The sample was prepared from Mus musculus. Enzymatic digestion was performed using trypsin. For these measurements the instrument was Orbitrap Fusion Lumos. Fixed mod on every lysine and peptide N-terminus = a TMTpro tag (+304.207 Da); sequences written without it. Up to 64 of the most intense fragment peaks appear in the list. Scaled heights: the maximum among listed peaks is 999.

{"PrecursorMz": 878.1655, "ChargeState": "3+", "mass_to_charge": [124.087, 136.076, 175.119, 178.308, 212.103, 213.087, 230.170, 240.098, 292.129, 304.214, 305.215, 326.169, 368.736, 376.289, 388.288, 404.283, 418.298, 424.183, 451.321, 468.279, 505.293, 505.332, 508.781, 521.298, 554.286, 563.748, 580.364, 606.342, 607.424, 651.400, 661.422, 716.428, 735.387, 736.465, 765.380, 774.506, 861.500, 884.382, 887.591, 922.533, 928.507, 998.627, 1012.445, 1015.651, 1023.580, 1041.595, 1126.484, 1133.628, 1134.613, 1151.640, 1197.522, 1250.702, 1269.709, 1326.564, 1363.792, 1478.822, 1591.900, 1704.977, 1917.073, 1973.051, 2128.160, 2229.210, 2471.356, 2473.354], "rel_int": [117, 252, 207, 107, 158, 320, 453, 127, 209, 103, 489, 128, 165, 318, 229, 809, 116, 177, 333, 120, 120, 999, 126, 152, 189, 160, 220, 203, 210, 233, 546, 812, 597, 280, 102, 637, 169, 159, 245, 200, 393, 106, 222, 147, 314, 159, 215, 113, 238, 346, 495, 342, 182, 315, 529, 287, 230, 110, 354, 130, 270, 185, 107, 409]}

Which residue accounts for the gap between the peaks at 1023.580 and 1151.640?
The residue mass of glutamine (Q) is 128.059, which matches the gap of 128.060.

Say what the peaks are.
175.12 y1; 607.42 y2; 304.21 y2++; 736.47 y3; 368.74 y3++; 922.53 y5; 1023.58 y6; 1151.64 y7; 1250.70 y8; 1363.79 y9; 1478.82 y10; 1591.90 y11; 1704.98 y12; 1917.07 y14; 2128.16 y16; 2229.21 y17; 404.28 b1; 505.33 b2; 716.43 b4; 928.51 b6; 1041.60 b7; 1269.71 b9; 1133.63 y7-H2O; 1134.61 y7-NH3; 376.29 a1; 212.10 internal PN; 213.09 internal PD; 326.17 internal PDL; 424.18 internal PNPD; 554.29 internal PDLLD; 305.22 tag ion

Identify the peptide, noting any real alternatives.
VTPNPDLLDLVQTADEKR
Est. probability: 99%
Alternatives: none in contention

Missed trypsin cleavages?
Uncut after K17; total 1.

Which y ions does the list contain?
y1, y2, y3, y5, y6, y7, y8, y9, y10, y11, y12, y14, y16 and y17.

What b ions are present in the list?
b1, b2, b4, b6, b7 and b9.